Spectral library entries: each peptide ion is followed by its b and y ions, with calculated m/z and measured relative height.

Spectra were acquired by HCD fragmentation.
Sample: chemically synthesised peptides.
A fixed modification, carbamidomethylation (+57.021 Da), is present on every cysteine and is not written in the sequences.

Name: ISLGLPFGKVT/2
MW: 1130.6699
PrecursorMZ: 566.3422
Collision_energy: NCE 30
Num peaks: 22
120.066 8 y1
201.123 27 b2
219.134 6 y2
314.207 2 b3
324.689 11 y6^2
347.229 4 y3
371.229 46 b4
381.231 2 y7^2
404.250 10 y4
484.313 9 b5
506.813 1 b10^2
551.319 4 y5
581.366 1 b6
648.372 100 y6
728.434 1 b7
761.456 7 y7
785.456 1 b8
818.477 16 y8
913.551 4 b9
931.561 12 y9
1012.619 3 b10
1018.593 13 y10

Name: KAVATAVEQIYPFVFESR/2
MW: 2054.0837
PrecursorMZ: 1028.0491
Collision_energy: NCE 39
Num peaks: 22
175.119 69 y1
200.139 27 b2
262.151 92 y2
299.208 44 b3
370.245 46 b4
391.194 11 y3
471.293 19 b5
538.262 30 y4
542.330 31 b6
637.330 14 y5
641.398 14 b7
770.441 9 b8
784.399 10 y6
881.452 100 y7
898.499 7 b9
1011.583 4 b10
1044.515 72 y8
1157.599 29 y9
1285.658 28 y10
1414.700 27 y11
1513.769 8 y12
1584.806 3 y13

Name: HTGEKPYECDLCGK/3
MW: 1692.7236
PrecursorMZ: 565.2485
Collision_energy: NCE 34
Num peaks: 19
147.113 44 y1
204.134 74 y2
239.114 94 b2
325.666 14 b6^2
364.165 83 y3
425.178 32 b4
477.249 55 y4
553.273 37 b5
571.236 43 y9^2
592.276 21 y5
609.248 41 b10^2
635.284 32 y10^2
665.790 20 b11^2
728.316 57 y12^2
752.307 65 y6
778.840 86 y13^2
881.349 53 y7
1044.412 29 y8
1141.465 100 y9

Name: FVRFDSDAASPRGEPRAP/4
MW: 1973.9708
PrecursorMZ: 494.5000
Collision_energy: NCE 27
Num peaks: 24
116.071 5 y1
247.144 7 b2
322.842 2 y9^3
333.174 8 b5^2
370.200 2 y11^3
376.690 5 b6^2
403.245 4 b3
434.203 17 b7^2
440.243 32 y8^2
469.722 4 b8^2
483.759 63 y9^2
519.278 100 y10^2
554.797 78 y11^2
576.952 53 y16^3
609.975 54 y17^3
612.310 37 y12^2
626.326 2 y6
655.826 13 y13^2
665.341 26 b5
675.333 37 b12^2
713.339 4 y14^2
752.373 8 b6
867.400 22 b7
938.437 6 b8

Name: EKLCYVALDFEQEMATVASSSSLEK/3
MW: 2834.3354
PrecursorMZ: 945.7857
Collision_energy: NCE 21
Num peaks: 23
147.113 12 y1
476.271 9 y4
563.304 11 y5
650.336 27 y6
737.368 61 y7
748.858 7 b12^2
793.391 12 b6
808.405 100 y8
813.379 28 b13^2
864.428 13 b7
878.900 7 b14^2
907.473 44 y9
914.418 13 b15^2
964.942 14 b16^2
977.512 17 b8
1008.521 48 y10
1049.995 16 b18^2
1079.558 47 y11
1092.539 11 b9
1210.598 23 y12
1239.608 7 b10
1339.641 12 y13
1368.650 8 b11

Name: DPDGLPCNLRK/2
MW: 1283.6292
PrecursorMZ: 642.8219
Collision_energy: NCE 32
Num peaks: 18
147.113 1 y1
213.087 10 b2
303.214 2 y2
328.114 7 b3
385.135 29 b4
394.216 15 y6^2
416.298 1 y3
450.758 1 y7^2
479.269 6 y8^2
498.219 15 b5
530.341 2 y4
536.782 2 y9^2
585.308 19 y10^2
690.372 4 y5
787.424 100 y6
900.508 4 y7
957.530 11 y8
1072.557 7 y9

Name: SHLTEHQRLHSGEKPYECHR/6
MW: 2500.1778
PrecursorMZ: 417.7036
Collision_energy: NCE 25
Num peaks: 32
156.593 3 y2^2
175.119 18 y1
225.098 68 b2
236.608 14 y3^2
287.794 63 y6^3
312.178 15 y2
338.182 12 b3
353.169 7 b6^2
382.661 23 y5^2
392.514 5 y9^3
413.883 8 b10^3
421.524 15 y10^3
431.187 100 y6^2
439.230 10 b4
442.894 4 b11^3
461.901 11 b12^3
467.211 3 y11^3
472.209 17 y3
495.235 11 y7^2
504.905 26 y12^3
504.915 26 b13^3
547.613 19 b14^3
568.273 8 b5
588.267 10 y9^2
599.625 7 y14^3
601.251 22 y4
631.783 9 y10^2
645.311 10 y15^3
756.854 9 y12^2
756.869 9 b13^2
764.314 17 y5
861.367 7 y6

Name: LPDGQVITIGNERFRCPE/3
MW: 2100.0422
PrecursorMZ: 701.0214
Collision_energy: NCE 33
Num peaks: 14
148.060 77 y1
211.144 15 b2
245.113 100 y2
326.171 7 b3
497.232 11 y7^2
582.764 11 y9^2
689.830 29 y11^2
746.372 63 y12^2
795.906 38 y13^2
859.936 9 y14^2
888.446 62 y15^2
928.975 9 b16^2
945.960 95 y16^2
994.486 23 y17^2

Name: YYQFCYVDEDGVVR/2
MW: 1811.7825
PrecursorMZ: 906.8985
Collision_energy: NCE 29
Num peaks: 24
175.119 15 y1
274.187 12 y2
327.134 42 b2
373.256 2 y3
430.277 46 y4
455.193 66 b3
526.256 1 y9^2
545.304 15 y5
602.261 13 b4
606.272 5 y10^2
674.347 34 y6
679.806 2 y11^2
743.835 7 y12^2
762.292 6 b5
789.374 79 y7
825.367 3 y13^2
888.442 65 y8
925.355 3 b6
1024.423 2 b7
1051.505 78 y9
1139.450 1 b8
1211.536 95 y10
1358.604 100 y11
1486.663 22 y12

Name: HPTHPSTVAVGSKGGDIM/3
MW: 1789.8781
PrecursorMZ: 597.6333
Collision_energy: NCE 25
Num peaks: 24
150.058 36 y1
235.119 9 b2
263.142 4 y2
329.159 15 b6^2
379.683 28 b7^2
429.217 39 b8^2
432.218 8 y9^2
464.735 100 b9^2
473.226 15 b4
514.270 37 b10^2
542.780 8 b11^2
586.296 8 b12^2
620.307 6 y6
659.837 8 y14^2
707.339 16 y7
758.358 8 b7
764.361 61 y8
764.879 19 b16^2
821.421 40 b17^2
827.417 14 y17^2
857.426 18 b8
863.429 34 y9
928.464 13 b9
934.466 37 y10

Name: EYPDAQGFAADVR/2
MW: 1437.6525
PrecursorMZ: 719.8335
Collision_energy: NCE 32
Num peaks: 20
175.119 10 y1
274.187 100 y2
293.113 7 b2
389.214 6 y3
432.222 1 y8^2
460.251 8 y4
467.741 1 y9^2
531.289 20 y5
573.781 60 y11^2
576.230 2 b5
655.312 3 y12^2
678.357 14 y6
704.289 1 b6
735.378 65 y7
761.310 1 b7
863.437 23 y8
934.474 25 y9
1049.501 18 y10
1146.554 28 y11
1309.617 2 y12

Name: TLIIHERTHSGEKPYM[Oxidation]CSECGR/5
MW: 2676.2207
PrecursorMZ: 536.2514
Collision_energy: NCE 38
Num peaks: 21
175.119 34 y1
215.139 73 b2
232.140 36 y2
322.191 9 b8^3
328.223 9 b3
392.171 100 y3
521.214 66 y4
588.218 14 y9^2
588.313 20 b15^3
608.246 66 y5
637.324 12 b16^3
652.265 11 y10^2
657.614 9 y16^3
700.628 24 y17^3
746.314 64 y18^3
762.693 24 b19^3
768.276 70 y6
784.009 13 y19^3
915.312 10 y7
1078.375 7 y8
1175.428 17 y9